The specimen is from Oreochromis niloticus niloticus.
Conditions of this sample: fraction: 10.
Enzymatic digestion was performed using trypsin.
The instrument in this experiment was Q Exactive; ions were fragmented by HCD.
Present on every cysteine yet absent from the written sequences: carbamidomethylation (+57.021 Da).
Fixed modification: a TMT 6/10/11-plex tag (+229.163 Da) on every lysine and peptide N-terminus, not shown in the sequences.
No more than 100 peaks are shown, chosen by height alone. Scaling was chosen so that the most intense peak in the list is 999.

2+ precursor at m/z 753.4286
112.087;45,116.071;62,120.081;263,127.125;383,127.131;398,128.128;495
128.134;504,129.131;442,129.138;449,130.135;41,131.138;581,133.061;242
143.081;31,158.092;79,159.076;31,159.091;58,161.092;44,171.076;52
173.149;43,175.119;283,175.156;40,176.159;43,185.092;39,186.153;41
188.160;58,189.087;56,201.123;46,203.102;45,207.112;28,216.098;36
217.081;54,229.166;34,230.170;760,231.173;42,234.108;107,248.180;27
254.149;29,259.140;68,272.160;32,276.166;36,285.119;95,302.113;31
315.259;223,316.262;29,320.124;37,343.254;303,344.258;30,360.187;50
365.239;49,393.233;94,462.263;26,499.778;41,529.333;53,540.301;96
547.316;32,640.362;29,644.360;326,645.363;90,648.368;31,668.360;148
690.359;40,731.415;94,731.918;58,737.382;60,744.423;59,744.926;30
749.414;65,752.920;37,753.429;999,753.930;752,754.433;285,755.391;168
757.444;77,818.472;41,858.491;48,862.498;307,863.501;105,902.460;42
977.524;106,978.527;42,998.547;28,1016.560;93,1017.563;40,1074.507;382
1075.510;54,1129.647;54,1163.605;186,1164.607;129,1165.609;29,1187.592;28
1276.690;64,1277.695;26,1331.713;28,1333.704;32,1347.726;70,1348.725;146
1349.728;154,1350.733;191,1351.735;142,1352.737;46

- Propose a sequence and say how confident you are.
  LWDLTTGLTTR (almost certain)

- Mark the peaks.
  immonium R-NH3	112.087
tag reporter	127.125
tag reporter	127.131
tag reporter	128.128
tag reporter	128.134
tag reporter	129.131
tag reporter	129.138
tag reporter	130.135
tag reporter	131.138
y1-NH3	158.092
immonium W	159.091
y1	175.119
cleaved tag	230.170
cleaved tag M+1	231.173
int. TGL-H2O	254.149
y2-NH3	259.140
int. TGL	272.160
y2	276.166
a1	315.259
a1 M+1	316.262
b1	343.254
b1 M+1	344.258
y3-NH3	360.187
b2	529.333
y5	547.316
b3	644.360
b3 M+1	645.363
y6	648.368
parent-H2O²⁺	744.423
parent-H2O²⁺ M+1	744.926
y7	749.414
parent²⁺	753.429
parent²⁺ M+1	753.930
parent²⁺ M+2	754.433
b4	757.444
b5	858.491
y8	862.498
y8 M+1	863.501
y9	977.524
y9 M+1	978.527
b7-H2O	998.547
b7	1016.560
b7 M+1	1017.563
b8	1129.647
y10	1163.605
y10 M+1	1164.607
y10 M+2	1165.609